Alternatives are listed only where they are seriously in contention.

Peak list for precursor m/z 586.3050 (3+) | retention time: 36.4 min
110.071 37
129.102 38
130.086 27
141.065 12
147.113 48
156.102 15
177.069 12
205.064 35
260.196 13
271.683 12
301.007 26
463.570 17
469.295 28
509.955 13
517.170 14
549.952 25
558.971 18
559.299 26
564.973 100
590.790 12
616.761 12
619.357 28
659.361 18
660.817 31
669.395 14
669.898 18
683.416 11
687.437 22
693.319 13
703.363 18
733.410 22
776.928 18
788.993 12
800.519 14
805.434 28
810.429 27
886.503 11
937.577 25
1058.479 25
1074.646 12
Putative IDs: {"M(+15.99)GSEVYHHLK(+72.02)NIIK": "85%", "none of these": "15%"}
Modified residues: oxidation on M1 and lactylation on K10
Bond coverage: 10 of 13
Precursor neutral mass: 1755.893 Da
Order not shown by the fragments: E4-V5, K10-I12
Ions assigned:
110.071: imm. H
129.102: y1-H2O
130.086: y1-NH3
141.065: b2-CH4SO
147.113: y1
177.069: a2
205.064: b2
260.196: y2
469.295: y7++
564.973: precursor-CH4SO+++
619.357: y9++
687.437: y5
733.410: y11++
776.928: y12++
800.519: y6
805.434: y13++
937.577: y7
1074.646: y8

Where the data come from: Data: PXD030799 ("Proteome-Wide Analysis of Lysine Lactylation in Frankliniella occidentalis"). Derived from Frankliniella sp. BIOUG14947-G11. Recorded for this sample: material: whole insect; extract: anti-lactyllysine immunoaffinity enrichment. The protease here was trypsin. Fragmentation by HCD; spectra measured on Q Exactive HF.